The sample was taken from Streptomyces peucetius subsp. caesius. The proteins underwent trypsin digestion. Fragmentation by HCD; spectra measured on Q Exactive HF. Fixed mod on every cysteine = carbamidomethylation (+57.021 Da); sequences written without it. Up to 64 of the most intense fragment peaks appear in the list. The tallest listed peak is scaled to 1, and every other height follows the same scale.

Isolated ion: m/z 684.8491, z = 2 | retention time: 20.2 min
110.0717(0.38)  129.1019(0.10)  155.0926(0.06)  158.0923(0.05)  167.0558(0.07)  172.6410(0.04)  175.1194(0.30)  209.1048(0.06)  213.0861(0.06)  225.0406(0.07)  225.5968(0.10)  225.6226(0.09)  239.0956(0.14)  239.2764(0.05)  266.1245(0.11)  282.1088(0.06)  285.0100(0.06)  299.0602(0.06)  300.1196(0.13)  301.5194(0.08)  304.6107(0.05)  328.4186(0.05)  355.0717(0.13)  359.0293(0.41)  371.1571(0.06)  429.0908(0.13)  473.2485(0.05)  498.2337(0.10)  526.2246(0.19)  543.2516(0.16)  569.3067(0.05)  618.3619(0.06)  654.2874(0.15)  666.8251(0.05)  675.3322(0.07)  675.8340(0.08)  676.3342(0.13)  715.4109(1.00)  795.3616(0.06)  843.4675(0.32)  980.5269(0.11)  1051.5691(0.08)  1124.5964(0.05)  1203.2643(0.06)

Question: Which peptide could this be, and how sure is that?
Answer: (+42.01)-STSAHQPATATVR
How sure: 0.99

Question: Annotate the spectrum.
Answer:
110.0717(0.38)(immonium H)  129.1019(0.10)(?)  155.0926(0.06)(?)  158.0923(0.05)(y1-NH3)  167.0558(0.07)(?)  172.6410(0.04)(?)  175.1194(0.30)(y1)  209.1048(0.06)(internal AH)  213.0861(0.06)(b2-H2O)  225.0406(0.07)(?)  225.5968(0.10)(?)  225.6226(0.09)(?)  239.0956(0.14)(?)  239.2764(0.05)(?)  266.1245(0.11)(internal HQ)  282.1088(0.06)(?)  285.0100(0.06)(?)  299.0602(0.06)(?)  300.1196(0.13)(b3-H2O)  301.5194(0.08)(?)  304.6107(0.05)(?)  328.4186(0.05)(?)  355.0717(0.13)(?)  359.0293(0.41)(?)  371.1571(0.06)(b4-H2O)  429.0908(0.13)(?)  473.2485(0.05)(?)  498.2337(0.10)(a5)  526.2246(0.19)(b5)  543.2516(0.16)(?)  569.3067(0.05)(?)  618.3619(0.06)(y6)  654.2874(0.15)(b6)  666.8251(0.05)(?)  675.3322(0.07)(?)  675.8340(0.08)(parent-H2O^2)  676.3342(0.13)(parent-NH3^2)  715.4109(1.00)(y7)  795.3616(0.06)(?)  843.4675(0.32)(y8)  980.5269(0.11)(y9)  1051.5691(0.08)(y10)  1124.5964(0.05)(?)  1203.2643(0.06)(?)

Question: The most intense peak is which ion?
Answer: m/z 715.4109 is y7: the last 7 residues (PATATVR), charge 1+.

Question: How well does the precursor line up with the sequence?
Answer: The m/z calculates to 684.8469, so the error is +3.1 ppm.

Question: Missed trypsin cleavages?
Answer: Missed sites: 0.

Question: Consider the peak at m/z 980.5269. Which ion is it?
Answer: That's y9 at m/z 980.5269, in other words the last 9 residues (HQPATATVR), charge 1+.